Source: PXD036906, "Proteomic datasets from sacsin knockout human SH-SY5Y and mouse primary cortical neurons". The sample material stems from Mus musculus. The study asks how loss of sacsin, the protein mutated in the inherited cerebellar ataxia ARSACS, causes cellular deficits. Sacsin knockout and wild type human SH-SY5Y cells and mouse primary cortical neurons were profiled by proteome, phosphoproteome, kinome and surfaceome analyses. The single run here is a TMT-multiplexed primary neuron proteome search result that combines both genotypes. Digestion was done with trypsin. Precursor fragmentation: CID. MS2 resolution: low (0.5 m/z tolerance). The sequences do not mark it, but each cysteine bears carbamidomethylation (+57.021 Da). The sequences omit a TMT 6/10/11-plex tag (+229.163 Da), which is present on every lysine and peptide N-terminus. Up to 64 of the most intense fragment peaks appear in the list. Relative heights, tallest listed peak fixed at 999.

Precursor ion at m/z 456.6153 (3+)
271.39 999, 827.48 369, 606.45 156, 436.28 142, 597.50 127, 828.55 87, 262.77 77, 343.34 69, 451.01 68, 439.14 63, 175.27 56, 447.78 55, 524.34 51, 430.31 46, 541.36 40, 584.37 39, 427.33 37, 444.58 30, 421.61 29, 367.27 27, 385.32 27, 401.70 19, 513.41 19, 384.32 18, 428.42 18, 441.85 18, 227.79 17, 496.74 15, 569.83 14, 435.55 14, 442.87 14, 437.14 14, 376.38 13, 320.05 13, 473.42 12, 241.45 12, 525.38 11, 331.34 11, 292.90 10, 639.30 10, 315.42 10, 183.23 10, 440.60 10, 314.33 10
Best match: IIQQDPLRR
Estimated confidence: 99%
Other possibilities: n/a
Matched intensity: 68% | Bonds covered: 5 of 8 | Protein: Long-chain fatty acid transport protein 4 (Slc27a4, Q91VE0) | Taxon: Mus musculus | Observed mass: 1366.824 Da
Assignments:
mz,ion
175.27,y(1)
444.58,y(3)
541.36,y(4)
271.39,y(4)^2+
343.34,b(1)
584.37,b(3)
827.48,b(5)
597.50,b(8)^2+
427.33,y(3)-17
524.34,y(4)-17
447.78,y(7)-18^2+
525.38,y(4)-17 isotope
828.55,b(5) isotope